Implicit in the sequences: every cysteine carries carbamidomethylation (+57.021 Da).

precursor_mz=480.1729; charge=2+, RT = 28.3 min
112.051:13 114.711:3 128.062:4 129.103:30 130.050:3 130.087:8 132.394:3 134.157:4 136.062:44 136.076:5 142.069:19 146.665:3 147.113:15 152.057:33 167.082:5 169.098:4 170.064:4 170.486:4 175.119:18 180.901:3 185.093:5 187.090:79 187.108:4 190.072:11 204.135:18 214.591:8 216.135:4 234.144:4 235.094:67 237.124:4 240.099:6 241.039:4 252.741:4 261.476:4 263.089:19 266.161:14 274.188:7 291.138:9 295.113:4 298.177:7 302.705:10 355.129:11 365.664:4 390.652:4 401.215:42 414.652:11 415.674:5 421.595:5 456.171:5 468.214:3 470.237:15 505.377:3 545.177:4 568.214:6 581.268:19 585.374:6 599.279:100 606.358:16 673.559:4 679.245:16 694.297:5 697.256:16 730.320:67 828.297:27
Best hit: MMES(ph)PER - near certain
Modifications: phosphorylation on S4 | Formula: C34H59N10O16PS2 | Measured neutral mass: 958.331 Da | Order taken from the database: P5-E6
Explained peaks: y1 175.12 | y3 401.22 | y4 568.21 | y5 697.26 | y6 828.30 | y6(2+) 414.65 | b2 263.09 | y4-H3PO4 470.24 | y5-H3PO4 599.28 | y5-H2O 679.25 | y6-H3PO4 730.32 | y6-H3PO4(2+) 365.66 | a2 235.09

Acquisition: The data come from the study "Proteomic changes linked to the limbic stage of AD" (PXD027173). Species of origin: Homo sapiens. Sample conditions: material: brain tissue, hippocampal formation; clinical group: Alzheimer's disease (Braak stage III-IV); extract: Fe(III)-IMAC phosphopeptide enrichment. The digesting enzyme was trypsin. Mass spectrometer Q Exactive HF, fragmentation HCD.